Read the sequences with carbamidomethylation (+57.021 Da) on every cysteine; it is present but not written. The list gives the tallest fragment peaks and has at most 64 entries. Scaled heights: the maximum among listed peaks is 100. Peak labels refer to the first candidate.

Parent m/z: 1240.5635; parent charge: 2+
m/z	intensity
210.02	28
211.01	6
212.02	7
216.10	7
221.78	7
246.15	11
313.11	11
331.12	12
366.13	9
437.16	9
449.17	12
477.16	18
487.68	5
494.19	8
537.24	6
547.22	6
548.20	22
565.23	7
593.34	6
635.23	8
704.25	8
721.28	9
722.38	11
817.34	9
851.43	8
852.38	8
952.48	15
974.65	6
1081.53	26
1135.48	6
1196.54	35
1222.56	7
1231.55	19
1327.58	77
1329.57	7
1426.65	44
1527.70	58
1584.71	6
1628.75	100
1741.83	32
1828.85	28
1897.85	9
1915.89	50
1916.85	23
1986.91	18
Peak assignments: 246.15 is y2 +AR, 593.34 is y5 +SFI, 722.38 is y6 +E, 851.43 is y7 +E, 952.48 is y8 +T, 1081.53 is y9 +E, 1196.54 is y10 +D, 1327.58 is y11 +M, 1426.65 is y12 +V, 1527.70 is y13 +T, 1628.75 is y14 +T, 1741.83 is y15 +L, 1828.85 is y16 +S, 1915.89 is y17 +S, 1986.91 is y18 +A, 216.10 is b2 +QS, 331.12 is b3 +D, 494.19 is b4 +Y, 565.23 is b5 +A, 852.38 is b8 +SSL, 1897.85 is y17-H2O, 313.11 is b3-H2O, 477.16 is b4-NH3, 547.22 is b5-H2O, 548.20 is b5-NH3, 635.23 is b6-NH3, 721.28 is b7-H2O, 1231.55 is precursor-H2O^2+, 366.13 is int. SDY, 437.16 is int. SDYA
Peptide: QSDYASSLTTVMDETEESFIAR
Posterior probability: 99%
Modifications: none
Formula: C104H162N26O42S
Error: +2.6 ppm
Bonds covered: 17 of 21
Order taken from the database: Q1-S2, S18-I20, A21-R22

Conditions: The study covers Leishmania tarentolae and Trypanosoma cruzi cruzi. Proteolytic enzyme: trypsin. Recorded on Q Exactive.